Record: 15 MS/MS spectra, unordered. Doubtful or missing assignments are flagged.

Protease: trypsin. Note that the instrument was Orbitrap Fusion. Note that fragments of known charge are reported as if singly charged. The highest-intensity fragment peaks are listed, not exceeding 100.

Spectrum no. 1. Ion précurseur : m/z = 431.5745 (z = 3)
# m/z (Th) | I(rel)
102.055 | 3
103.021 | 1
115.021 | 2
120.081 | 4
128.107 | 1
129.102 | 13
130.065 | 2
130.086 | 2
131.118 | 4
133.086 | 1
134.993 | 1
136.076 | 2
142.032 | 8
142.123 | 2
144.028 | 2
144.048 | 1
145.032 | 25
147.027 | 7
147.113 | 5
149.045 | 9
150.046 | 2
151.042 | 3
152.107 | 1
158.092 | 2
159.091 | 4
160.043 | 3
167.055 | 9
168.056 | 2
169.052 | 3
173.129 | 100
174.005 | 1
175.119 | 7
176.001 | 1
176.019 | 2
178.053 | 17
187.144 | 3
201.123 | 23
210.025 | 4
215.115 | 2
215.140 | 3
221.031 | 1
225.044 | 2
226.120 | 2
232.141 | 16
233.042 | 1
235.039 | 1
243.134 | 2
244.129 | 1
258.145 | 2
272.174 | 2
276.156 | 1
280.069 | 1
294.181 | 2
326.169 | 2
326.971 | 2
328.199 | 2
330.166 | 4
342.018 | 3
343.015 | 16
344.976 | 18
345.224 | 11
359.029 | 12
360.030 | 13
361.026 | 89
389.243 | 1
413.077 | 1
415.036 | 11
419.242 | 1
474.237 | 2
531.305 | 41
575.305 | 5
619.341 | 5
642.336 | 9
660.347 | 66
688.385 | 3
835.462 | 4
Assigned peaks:
- immonium E, 102.055
- immonium F, 120.081
- y1-H2O, 129.102
- y1-NH3, 130.086
- y1, 147.113
- a2, 187.144
- b2, 215.140
- y2-H2O, 258.145
- y2, 276.156
- b3, 330.166
- y3, 389.243
- y5, 575.305
- y6, 688.385
- y7, 835.462
Peptide: LTDKFIGEIEK (very likely, 90%)
Formula: C59H97N13O19
Theoretical neutral mass: 1291.7024 Da
Measured neutral mass: 1291.702 Da

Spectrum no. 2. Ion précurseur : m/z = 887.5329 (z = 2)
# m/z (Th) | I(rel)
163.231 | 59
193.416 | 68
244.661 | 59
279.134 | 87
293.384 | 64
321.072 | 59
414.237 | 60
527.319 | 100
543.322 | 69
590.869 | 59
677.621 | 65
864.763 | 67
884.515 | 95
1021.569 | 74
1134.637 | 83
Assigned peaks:
- b4, 414.237
- b5, 527.319
- y5, 543.322
- y8, 884.515
- y9, 1021.569
- y10, 1134.637
Peptide: AITQLILHLVEGTPIR (very likely, 90%)
Formula: C81H140N22O22
Theoretical neutral mass: 1773.0513 Da
Measured neutral mass: 1773.051 Da

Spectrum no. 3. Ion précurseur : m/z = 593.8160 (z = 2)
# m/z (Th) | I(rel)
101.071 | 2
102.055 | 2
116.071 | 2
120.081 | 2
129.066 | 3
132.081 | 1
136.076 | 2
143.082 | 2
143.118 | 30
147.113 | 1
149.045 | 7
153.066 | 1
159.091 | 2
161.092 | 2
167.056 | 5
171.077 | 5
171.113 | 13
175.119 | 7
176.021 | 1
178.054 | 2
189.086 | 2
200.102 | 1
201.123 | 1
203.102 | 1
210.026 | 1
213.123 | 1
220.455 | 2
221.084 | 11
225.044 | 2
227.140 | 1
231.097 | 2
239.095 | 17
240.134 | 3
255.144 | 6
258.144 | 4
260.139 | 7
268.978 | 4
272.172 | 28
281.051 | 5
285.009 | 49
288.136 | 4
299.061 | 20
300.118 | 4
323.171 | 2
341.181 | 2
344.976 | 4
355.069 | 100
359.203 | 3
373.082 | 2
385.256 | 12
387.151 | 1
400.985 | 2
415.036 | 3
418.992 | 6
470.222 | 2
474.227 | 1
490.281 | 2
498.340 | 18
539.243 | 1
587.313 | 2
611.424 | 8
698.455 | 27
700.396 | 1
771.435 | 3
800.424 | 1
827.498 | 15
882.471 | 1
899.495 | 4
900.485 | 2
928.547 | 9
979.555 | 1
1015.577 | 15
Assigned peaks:
- immonium Q, 101.071
- immonium W, 159.091
- y1, 175.119
- y2-NH3, 255.144
- a2, 260.139
- y2, 272.172
- b2, 288.136
- y3, 359.203
- y4, 474.227
- y5, 587.313
- y6, 700.396
- y7, 771.435
- y8-NH3, 882.471
- y8, 899.495
Peptide: TWQALLDSPR (very likely, 90%)
Formula: C53H83N15O16
Theoretical neutral mass: 1185.6142 Da
Measured neutral mass: 1185.617 Da

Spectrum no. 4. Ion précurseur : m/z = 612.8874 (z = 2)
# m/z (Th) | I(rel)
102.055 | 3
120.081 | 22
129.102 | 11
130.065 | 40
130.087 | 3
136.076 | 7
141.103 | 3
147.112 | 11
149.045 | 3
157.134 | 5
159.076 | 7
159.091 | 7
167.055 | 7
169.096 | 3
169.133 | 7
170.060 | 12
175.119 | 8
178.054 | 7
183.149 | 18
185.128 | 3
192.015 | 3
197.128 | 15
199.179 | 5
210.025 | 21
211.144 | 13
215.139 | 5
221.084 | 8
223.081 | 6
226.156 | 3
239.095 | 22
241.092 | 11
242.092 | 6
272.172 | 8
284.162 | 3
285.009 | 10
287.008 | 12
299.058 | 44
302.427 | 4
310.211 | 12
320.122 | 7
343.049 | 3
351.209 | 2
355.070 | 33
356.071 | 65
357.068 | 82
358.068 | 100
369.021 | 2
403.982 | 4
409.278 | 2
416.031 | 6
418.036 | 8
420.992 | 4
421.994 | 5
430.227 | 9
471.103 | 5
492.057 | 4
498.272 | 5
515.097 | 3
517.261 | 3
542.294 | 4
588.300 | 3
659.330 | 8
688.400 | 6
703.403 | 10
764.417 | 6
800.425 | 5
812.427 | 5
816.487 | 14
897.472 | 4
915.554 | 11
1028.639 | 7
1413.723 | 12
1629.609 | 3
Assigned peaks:
- a2, 169.133
- y1, 175.119
- b2, 197.128
- b3, 310.211
- b4, 409.278
- y7, 703.403
- y8, 816.487
- y9, 915.554
- y10, 1028.639
Peptide: VPIVITSLGAVR (very likely, 90%)
Formula: C56H101N15O15
Theoretical neutral mass: 1223.7602 Da
Measured neutral mass: 1223.760 Da

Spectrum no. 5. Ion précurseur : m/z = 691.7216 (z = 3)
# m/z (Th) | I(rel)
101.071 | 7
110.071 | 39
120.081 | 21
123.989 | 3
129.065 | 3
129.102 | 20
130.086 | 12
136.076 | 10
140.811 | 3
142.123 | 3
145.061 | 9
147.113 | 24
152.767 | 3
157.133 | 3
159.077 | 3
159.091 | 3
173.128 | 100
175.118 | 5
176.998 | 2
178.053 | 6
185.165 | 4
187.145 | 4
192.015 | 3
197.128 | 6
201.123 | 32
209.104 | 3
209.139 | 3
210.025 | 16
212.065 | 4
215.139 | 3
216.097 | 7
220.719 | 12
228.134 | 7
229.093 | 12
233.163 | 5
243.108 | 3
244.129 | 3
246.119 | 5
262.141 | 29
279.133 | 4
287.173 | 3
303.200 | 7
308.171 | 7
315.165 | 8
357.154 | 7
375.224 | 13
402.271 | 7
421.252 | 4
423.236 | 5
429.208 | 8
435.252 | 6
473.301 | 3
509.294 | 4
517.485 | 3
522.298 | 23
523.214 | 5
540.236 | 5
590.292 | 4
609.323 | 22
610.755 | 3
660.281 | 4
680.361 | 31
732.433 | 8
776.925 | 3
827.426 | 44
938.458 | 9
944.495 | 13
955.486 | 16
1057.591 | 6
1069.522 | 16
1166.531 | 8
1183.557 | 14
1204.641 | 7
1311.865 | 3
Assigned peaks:
- immonium H, 110.071
- immonium F, 120.081
- y1-H2O, 129.102
- y1-NH3, 130.086
- y1, 147.113
- a2, 187.145
- b2-H2O, 197.128
- b2, 215.139
- AVG internal, 228.134
- y3, 303.200
- AHV internal, 308.171
- y4, 402.271
- b4, 423.236
- b8 2+, 435.252
- y5, 473.301
- b5, 522.298
- b7, 732.433
- b15-H2O 2+, 827.426
- y9, 944.495
- y10, 1057.591
- y11, 1204.641
Peptide: LTAHVPLHFINEEVAVGVK (near certain, 99%)
Formula: C96H153N25O26
Theoretical neutral mass: 2072.1419 Da
Measured neutral mass: 2072.143 Da

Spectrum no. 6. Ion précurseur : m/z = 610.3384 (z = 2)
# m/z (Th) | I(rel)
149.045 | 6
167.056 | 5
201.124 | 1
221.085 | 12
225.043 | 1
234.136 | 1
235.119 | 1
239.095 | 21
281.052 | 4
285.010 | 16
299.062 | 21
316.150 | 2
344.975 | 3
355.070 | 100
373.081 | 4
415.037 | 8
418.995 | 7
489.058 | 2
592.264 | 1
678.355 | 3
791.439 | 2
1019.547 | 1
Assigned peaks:
- b2, 201.124
- b3, 316.150
- y5, 678.355
- y6, 791.439
- y8, 1019.547
Peptide: ISDLLFELNR (very likely, 90%)
Formula: C55H90N14O17
Theoretical neutral mass: 1218.6608 Da
Measured neutral mass: 1218.662 Da

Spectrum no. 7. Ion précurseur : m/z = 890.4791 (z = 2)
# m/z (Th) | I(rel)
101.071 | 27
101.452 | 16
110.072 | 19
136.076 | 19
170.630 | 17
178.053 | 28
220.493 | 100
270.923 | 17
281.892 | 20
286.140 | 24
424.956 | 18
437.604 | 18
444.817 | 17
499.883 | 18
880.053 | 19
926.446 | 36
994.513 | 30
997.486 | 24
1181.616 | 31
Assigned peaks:
- immonium H, 110.072
- b3, 286.140
- y8, 926.446
- y9, 997.486
- y11, 1181.616
Peptide: ADVVTLALAGDIDELHK (very likely, 90%)
Formula: C78H130N20O27
Theoretical neutral mass: 1778.9414 Da
Measured neutral mass: 1778.944 Da

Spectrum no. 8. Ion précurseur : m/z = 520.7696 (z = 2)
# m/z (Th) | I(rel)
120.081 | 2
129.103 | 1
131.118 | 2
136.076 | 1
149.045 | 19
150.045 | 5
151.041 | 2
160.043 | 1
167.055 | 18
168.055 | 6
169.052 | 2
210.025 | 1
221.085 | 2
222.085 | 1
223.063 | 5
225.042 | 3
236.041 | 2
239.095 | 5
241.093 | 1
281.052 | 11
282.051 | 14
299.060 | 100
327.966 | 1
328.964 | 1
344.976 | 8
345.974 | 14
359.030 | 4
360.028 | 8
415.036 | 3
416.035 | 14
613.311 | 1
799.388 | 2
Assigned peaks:
- immonium F, 120.081
- immonium Y, 136.076
- y4, 613.311
- y5, 799.388
Peptide: LQWFYQR (very likely, 90%)
Formula: C51H69N13O11
Theoretical neutral mass: 1039.5240 Da
Measured neutral mass: 1039.525 Da

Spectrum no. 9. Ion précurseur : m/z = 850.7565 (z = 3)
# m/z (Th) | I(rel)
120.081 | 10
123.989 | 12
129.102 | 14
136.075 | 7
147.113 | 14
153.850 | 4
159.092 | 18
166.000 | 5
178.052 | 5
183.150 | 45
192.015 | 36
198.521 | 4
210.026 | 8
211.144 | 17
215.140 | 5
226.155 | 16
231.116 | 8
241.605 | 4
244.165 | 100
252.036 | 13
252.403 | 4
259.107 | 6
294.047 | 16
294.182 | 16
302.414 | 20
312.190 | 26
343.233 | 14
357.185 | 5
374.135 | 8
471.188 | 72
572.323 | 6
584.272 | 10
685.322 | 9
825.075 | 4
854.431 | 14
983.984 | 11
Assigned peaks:
- immonium F, 120.081
- y1-H2O, 129.102
- y1, 147.113
- PL-CO internal, 183.150
- PL internal, 211.144
- LT internal, 215.140
- y2-H2O, 226.155
- a2, 231.116
- y2, 244.165
- b2, 259.107
- PLT-H2O internal, 294.182
- PLT internal, 312.190
- y3, 343.233
- b3, 374.135
- b4, 471.188
- b5, 584.272
- b6, 685.322
- y15 2+, 854.431
Peptide: (pyro)-QFDPLTGTPLTHEAC(cam)DQLTVVPK (very likely, 90%)
Formula: C113H176N28O37S
Theoretical neutral mass: 2549.2472 Da
Measured neutral mass: 2549.248 Da

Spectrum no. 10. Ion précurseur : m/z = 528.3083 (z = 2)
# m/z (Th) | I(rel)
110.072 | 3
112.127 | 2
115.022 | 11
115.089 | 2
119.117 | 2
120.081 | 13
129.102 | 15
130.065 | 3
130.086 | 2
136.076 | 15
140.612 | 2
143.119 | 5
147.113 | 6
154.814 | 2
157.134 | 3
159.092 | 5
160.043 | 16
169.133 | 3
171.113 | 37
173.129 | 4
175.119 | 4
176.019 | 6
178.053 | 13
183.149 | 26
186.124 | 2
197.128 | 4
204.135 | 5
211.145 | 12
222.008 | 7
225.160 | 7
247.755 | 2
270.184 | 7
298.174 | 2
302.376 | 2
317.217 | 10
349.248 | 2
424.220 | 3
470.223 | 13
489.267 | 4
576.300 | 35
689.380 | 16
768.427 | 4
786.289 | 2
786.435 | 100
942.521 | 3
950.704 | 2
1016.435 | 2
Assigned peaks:
- y1-H2O, 129.102
- y1-NH3, 130.086
- a2, 143.119
- y1, 147.113
- VP-CO internal, 169.133
- b2, 171.113
- PL-CO internal, 183.149
- y2-H2O, 186.124
- VP internal, 197.128
- y2, 204.135
- PL internal, 211.145
- b3, 270.184
- PLS internal, 298.174
- y3, 317.217
- PLSGD internal, 470.223
- y5, 489.267
- y6, 576.300
- y7, 689.380
- y8-H2O, 768.427
- y8, 786.435
- y10, 942.521
Peptide: IGVPLSGDLGK (near certain, 99%)
Formula: C47H82N12O15
Theoretical neutral mass: 1054.6023 Da
Measured neutral mass: 1054.602 Da

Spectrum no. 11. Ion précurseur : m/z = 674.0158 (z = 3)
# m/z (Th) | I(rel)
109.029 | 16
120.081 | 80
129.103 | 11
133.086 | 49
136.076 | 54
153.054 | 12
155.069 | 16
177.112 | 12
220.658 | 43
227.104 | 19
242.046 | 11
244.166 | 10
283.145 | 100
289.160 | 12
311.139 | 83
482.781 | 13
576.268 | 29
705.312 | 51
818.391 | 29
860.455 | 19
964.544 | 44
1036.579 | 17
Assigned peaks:
- immonium F, 120.081
- y2, 289.160
- y5, 576.268
- y6, 705.312
- y7, 818.391
- b8, 860.455
Peptide: ADGLFKDLLTQLEGTENR (very likely, 90%)
Formula: C87H142N24O31
Theoretical neutral mass: 2019.0273 Da
Measured neutral mass: 2019.026 Da

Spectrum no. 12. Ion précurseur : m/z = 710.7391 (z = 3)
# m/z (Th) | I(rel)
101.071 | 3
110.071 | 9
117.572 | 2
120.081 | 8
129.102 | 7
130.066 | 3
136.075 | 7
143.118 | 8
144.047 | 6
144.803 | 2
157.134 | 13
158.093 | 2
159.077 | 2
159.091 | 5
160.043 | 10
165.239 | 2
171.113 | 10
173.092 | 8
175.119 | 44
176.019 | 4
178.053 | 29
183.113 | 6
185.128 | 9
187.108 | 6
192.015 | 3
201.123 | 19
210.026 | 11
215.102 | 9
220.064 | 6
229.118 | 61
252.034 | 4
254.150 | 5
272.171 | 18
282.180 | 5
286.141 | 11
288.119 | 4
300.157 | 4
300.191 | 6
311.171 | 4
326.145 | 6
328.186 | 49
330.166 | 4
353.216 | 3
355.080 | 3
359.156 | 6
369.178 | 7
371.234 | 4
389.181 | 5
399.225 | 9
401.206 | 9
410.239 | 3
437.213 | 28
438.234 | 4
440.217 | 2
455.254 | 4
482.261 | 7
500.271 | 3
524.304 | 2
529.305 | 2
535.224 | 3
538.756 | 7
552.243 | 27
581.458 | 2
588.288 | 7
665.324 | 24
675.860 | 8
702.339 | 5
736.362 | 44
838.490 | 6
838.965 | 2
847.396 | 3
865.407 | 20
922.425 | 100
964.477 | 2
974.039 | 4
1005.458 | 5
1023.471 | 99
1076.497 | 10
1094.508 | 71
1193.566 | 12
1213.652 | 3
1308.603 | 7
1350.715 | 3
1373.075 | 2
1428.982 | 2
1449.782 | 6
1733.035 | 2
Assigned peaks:
- immonium Q, 101.071
- immonium H, 110.071
- a2, 157.134
- y1-NH3, 158.093
- y1, 175.119
- b2, 185.128
- y2, 272.171
- b5-NH3, 438.234
- y4, 529.305
- y11 2+, 675.860
- y10, 1213.652
- y11, 1350.715
- y12, 1449.782
Peptide: LAGNVLLVHETLNQVKEPR (very likely, 90%)
Formula: C94H160N28O28
Theoretical neutral mass: 2129.1957 Da
Measured neutral mass: 2129.195 Da

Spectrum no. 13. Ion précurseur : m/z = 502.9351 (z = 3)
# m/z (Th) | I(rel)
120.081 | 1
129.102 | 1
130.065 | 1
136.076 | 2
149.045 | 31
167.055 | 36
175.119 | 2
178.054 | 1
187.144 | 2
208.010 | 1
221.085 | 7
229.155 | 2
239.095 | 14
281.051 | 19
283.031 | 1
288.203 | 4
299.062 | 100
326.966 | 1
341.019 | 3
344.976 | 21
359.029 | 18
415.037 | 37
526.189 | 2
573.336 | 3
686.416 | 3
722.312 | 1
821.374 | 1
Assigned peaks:
- y1, 175.119
- y2, 288.203
- b5, 526.189
- y5, 573.336
- y6, 686.416
- b7, 722.312
- b8, 821.374
Peptide: ASDHDPVVIGIDLR (very likely, 90%)
Formula: C65H107N19O22
Theoretical neutral mass: 1505.7838 Da
Measured neutral mass: 1505.783 Da

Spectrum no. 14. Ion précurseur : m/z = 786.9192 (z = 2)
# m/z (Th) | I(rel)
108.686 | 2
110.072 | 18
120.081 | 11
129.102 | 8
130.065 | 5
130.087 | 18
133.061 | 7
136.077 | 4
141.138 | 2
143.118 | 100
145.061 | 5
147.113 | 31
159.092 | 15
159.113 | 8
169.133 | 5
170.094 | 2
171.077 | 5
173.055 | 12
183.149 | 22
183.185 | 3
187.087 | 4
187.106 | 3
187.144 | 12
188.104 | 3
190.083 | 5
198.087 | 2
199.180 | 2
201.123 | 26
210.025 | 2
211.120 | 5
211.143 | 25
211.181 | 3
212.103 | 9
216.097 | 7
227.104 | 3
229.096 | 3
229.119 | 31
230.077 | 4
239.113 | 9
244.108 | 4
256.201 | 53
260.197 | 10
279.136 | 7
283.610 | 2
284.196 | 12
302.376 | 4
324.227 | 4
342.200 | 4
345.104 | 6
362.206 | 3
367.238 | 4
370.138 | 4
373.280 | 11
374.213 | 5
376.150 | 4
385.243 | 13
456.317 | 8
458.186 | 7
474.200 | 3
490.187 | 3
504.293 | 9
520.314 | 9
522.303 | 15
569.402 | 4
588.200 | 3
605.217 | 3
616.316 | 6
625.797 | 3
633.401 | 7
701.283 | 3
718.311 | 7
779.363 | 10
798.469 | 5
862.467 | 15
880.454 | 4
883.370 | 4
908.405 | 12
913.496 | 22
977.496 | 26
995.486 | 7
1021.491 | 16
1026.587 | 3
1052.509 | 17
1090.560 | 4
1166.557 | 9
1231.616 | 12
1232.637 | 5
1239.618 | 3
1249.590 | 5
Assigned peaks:
- y1-H2O, 129.102
- y1-NH3, 130.087
- y1, 147.113
- a2, 201.123
- b2, 229.119
- b3, 342.200
- y3, 362.206
- y11 2+, 616.316
- y7, 779.363
- y8, 908.405
- y9, 1021.491
- y11, 1231.616
Peptide: DLLPLIEGC(cam)TVNTK (near certain, 99%)
Formula: C68H117N17O23S
Theoretical neutral mass: 1571.8229 Da
Measured neutral mass: 1571.824 Da

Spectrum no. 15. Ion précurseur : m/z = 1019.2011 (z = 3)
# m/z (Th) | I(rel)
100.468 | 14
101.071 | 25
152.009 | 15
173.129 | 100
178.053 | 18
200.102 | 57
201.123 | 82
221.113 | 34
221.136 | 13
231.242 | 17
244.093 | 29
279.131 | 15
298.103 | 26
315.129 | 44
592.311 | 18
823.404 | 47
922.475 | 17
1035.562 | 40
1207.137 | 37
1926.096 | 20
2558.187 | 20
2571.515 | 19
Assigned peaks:
- immonium Q, 101.071
- a2, 173.129
- AQ internal, 200.102
- b2, 201.123
- QD internal, 244.093
- AQD internal, 315.129
- y6, 823.404
- y7, 922.475
- y8, 1035.562
- y23 2+, 1207.137
Peptide: SIAQDQPGSPTVALGLSNGQVLVFQHTYK (toss-up, 60%)
Measured neutral mass: 3054.581 Da